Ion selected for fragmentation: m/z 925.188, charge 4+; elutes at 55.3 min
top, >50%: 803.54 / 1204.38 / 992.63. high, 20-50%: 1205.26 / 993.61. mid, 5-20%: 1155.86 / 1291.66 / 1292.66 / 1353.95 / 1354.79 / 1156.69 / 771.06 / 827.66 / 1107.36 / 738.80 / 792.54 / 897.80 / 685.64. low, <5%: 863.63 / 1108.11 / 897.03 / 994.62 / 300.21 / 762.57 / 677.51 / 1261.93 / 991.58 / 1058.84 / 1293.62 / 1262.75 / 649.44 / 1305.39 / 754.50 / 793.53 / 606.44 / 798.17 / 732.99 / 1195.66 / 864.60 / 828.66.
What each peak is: y5 2+ = 300.21; y12 2+ = 685.64; y14 2+ = 827.66; y18 2+ = 1058.84; y19 2+ = 1107.36; y20 2+ = 1155.86; y20 3+ = 771.06; y21 2+ = 1204.38; y23 2+ = 1305.39; y24 2+ = 1353.95; b3 = 606.44; b4 = 677.51; b5 = 792.54; b6 = 863.63; b7 = 992.63; b10 = 1291.66; a4 = 649.44; b5 isotope = 793.53; b6 isotope = 864.60; b7 isotope = 993.61; b10 isotope = 1292.66
Assignment: [iTRAQ8plex]-STLADAEPSDPPPPYSDFHPNNQESTLSHSR, good, 90%
Modified residues: an iTRAQ 8-plex tag on the N-terminus | Elemental formula: C152[13C]7H237N44[15N]O57 | Monoisotopic mass: 3696.7235 Da | Cleavages seen: 13 of 30 | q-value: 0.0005 | Precursor neutral mass: 3696.723 Da | Residues the ladder does not order: S1-L3, S9-D10, P14-D17, F18-H19, P20-T26, L27-R31

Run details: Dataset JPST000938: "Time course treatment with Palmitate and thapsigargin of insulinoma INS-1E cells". Sampled organism(s): Rattus rattus. Recorded for this sample: material: INS-1E insulinoma cells; strain: INS-1E. The peptides result from digestion with trypsin. Setup: LTQ Orbitrap Velos, CID. Low-resolution MS/MS; allow 0.5 m/z on fragment masses.